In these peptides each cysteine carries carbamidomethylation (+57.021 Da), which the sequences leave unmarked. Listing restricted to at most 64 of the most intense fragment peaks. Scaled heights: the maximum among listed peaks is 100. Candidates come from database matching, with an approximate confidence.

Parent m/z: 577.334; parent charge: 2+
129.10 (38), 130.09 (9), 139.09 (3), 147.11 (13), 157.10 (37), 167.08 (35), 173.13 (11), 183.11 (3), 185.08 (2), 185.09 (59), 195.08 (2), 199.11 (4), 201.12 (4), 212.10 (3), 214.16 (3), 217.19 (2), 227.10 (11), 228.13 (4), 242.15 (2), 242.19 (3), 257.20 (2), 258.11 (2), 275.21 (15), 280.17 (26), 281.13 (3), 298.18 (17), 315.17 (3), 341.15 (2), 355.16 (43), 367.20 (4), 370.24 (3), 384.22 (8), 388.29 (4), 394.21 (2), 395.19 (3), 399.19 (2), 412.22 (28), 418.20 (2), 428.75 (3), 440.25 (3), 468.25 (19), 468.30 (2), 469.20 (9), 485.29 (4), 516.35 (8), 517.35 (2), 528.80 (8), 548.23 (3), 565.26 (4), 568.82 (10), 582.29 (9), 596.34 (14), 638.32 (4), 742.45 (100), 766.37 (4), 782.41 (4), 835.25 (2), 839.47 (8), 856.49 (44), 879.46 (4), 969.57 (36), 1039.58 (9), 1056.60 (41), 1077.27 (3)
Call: PSLNPEQLKK [confident]
Modified residues: none | Bond coverage: 8 of 9 | Protein: Protein kinase C and casein kinase substrate in neurons protein 2 (PACSIN2, Q9UNF0) | Observed mass: 1152.653 Da
Annotation:
129.10 38 y1-H2O
130.09 9 y1-NH3
139.09 3 ?
147.11 13 y1
157.10 37 a2
167.08 35 b2-H2O
173.13 11 SL-CO internal
183.11 3 SL-H2O internal
185.08 2 ?
185.09 59 b2
195.08 2 ?
199.11 4 PE-CO internal
201.12 4 SL internal
212.10 3 NP internal
214.16 3 QL-CO internal
217.19 2 ?
227.10 11 PE internal
228.13 4 LN internal
242.15 2 QL internal
242.19 3 LK internal
257.20 2 y2-H2O
258.11 2 EQ internal
275.21 15 y2
280.17 26 b3-H2O
281.13 3 ?
298.18 17 b3
315.17 3 SLN internal
341.15 2 NPE internal
355.16 43 PEQ internal
367.20 4 ?
370.24 3 QLK internal
384.22 8 a4
388.29 4 y3
394.21 2 b4-H2O
395.19 3 b4-NH3
399.19 2 ?
412.22 28 b4
418.20 2 ?
428.75 3 y7^2
440.25 3 ?
468.25 19 PEQL internal
468.30 2 ?
469.20 9 NPEQ internal
485.29 4 y8^2
516.35 8 y4
517.35 2 ?
528.80 8 y9^2
548.23 3 ?
565.26 4 ?
568.82 10 parent-NH3^2
582.29 9 ?
596.34 14 PEQLK internal
638.32 4 b6
742.45 100 y6
766.37 4 b7
782.41 4 ?
835.25 2 ?
839.47 8 y7-NH3
856.49 44 y7
879.46 4 b8
969.57 36 y8
1039.58 9 y9-NH3
1056.60 41 y9
1077.27 3 ?

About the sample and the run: The sample derives from Homo sapiens. How were the ions fragmented? By HCD.